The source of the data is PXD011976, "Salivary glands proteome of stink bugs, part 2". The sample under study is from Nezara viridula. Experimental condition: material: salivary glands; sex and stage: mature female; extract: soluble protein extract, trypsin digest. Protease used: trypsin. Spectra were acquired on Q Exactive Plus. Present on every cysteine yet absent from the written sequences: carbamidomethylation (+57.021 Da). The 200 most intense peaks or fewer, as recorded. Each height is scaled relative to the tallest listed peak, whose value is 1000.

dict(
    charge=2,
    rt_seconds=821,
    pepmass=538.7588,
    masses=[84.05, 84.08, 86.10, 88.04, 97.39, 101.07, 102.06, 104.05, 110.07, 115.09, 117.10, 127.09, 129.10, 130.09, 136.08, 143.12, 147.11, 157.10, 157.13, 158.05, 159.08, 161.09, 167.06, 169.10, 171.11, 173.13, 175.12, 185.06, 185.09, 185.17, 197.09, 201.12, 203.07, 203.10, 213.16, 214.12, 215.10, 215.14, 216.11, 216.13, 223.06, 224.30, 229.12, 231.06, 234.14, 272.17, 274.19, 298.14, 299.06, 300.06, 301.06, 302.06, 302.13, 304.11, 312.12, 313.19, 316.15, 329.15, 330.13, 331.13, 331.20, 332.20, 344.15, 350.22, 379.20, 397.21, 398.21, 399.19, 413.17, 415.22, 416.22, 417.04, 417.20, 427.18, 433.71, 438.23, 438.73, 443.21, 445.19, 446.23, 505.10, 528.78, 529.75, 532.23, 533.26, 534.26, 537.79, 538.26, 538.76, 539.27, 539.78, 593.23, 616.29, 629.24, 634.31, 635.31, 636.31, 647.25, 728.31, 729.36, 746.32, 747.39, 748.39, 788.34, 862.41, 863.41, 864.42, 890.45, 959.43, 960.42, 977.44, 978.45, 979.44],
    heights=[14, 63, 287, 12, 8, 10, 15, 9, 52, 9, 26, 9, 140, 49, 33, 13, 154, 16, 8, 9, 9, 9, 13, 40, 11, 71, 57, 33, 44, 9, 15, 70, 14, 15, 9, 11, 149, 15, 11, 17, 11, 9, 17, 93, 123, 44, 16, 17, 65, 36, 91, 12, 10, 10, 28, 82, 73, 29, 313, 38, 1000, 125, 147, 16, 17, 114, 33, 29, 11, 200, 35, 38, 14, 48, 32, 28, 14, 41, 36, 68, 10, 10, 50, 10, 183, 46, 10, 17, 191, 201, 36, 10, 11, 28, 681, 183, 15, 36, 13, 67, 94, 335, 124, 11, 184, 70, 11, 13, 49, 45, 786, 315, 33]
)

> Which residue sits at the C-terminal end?
K, that is, lysine.

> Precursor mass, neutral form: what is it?
1075.503 Da, calculated as (m/z − 1.00728) × 2.

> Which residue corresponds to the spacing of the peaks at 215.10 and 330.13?
Gap of 115.03 observed, consistent with residue mass 115.03 for aspartate (D).

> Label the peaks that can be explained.
y1 +K	147.11
y2 +S	234.14
y3 +P	331.20
y4 +D	446.23
y5 +S	533.26
y6 +T	634.31
y7 +I	747.39
y8 +D	862.41
y9 +N[Deamidated]	977.44
b2 +VN[Deamidated]	215.10
b3 +D	330.13
b4 +I	443.21
b7 +TSD	746.32
y1-H2O	129.10
y1-NH3	130.09
y2-H2O	216.13
y3-H2O	313.19
y6-H2O	616.29
y9-H2O	959.43
y9-NH3	960.42
b2-H2O	197.09
b3-H2O	312.12
b7-H2O	728.31
a3	302.13
a4	415.22
prec-H2O(2+)	529.75
prec(2+)	538.76
int PS-CO	157.10
int SD-H2O	185.06
int PS	185.09
int DI-CO	201.12
int SD	203.07
int IT	215.14
int DI	229.12
int N[Deamidated]D	231.06
int TSD	304.11
int N[Deamidated]DI	344.15
int DITS	417.20
int N[Deamidated]DIT	445.19
imm. K-NH3	84.08
imm. L/I	86.10
imm. D	88.04
b2 isotope	216.11
b3 isotope	331.13
y3 isotope	332.20
a4 isotope	416.22
y5 isotope	534.26
prec(2+) isotope	539.27
y6 isotope	635.31
y6 2nd isotope	636.31
y7 isotope	748.39
y8 isotope	863.41
y8 2nd isotope	864.42
y9 isotope	978.45
y9 2nd isotope	979.44

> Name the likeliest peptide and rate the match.
VN[Deamidated]DITSDPSK
ID confidence: 0.99
Not ruled out: none close

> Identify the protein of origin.
Staphylococcal nuclease domain-containing protein 1 (NEZAVI_LOCUS5186, A0A9P0EE14), residues 504 to 513.